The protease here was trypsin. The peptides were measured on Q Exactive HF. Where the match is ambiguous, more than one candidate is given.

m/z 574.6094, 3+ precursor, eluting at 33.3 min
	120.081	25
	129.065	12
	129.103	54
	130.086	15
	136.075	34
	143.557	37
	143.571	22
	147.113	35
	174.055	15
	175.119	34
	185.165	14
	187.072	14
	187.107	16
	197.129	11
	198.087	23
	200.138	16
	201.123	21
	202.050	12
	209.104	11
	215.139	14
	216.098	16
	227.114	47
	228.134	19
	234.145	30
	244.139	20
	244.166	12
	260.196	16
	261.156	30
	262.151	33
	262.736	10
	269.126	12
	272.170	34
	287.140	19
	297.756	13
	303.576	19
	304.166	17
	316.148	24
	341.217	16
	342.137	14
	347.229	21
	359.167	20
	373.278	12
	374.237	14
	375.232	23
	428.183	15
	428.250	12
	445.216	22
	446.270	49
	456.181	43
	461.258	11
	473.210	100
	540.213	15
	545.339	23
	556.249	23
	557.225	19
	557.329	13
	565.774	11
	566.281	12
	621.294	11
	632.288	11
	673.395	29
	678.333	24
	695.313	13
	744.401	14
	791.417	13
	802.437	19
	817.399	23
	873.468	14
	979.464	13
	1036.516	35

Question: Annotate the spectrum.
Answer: 175.119: y1 +R, 262.151: y2 +S, 375.232: y3 +L, 446.270: y4 +A, 545.339: y5 +V, 673.395: y6 +Q, 802.437: y7 +E, 873.468: y8 +A, 216.098: b3 +GSA, 287.140: b4 +A, 244.139: y2-H2O, 198.087: b3-H2O, 269.126: b4-H2O

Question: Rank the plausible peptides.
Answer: GSAAGAESAM(ox)AEQVALSR (confident, 99%)
Apparently also in the isolation window: IGSTIDDTISK [z=2] - 147.113: y1, 234.145: y2, 347.229: y3, 678.333: y6, 791.417: y7, 1036.516: y10